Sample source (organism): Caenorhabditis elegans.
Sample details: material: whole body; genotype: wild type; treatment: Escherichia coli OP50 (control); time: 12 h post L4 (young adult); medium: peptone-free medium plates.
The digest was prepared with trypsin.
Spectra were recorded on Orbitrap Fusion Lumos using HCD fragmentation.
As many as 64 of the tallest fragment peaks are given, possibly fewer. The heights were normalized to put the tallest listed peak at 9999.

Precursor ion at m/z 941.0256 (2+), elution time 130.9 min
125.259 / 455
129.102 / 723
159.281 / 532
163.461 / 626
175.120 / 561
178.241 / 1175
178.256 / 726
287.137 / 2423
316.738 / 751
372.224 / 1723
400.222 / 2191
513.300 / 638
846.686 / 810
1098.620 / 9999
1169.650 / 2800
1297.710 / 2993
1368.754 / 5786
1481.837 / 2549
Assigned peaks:
| m/z | ion |
|---|---|
| 175.12 | y1 |
| 287.14 | b3 |
| 372.22 | a4 |
| 400.22 | b4 |
| 513.30 | b5 |
| 1098.62 | y10 |
| 1169.65 | y11 |
| 1297.71 | y12 |
| 1368.75 | y13 |
| 1481.84 | y14 |
Possible peptides:
1. TANIIAQAPGVEVLTLDR, probability 90%
Chemical formula: C82H141N23O27 | Share of listed intensity explained: 85% | Bonds covered: 7 of 17 | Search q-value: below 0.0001 | Order taken from the database: T1-N3, P9-D17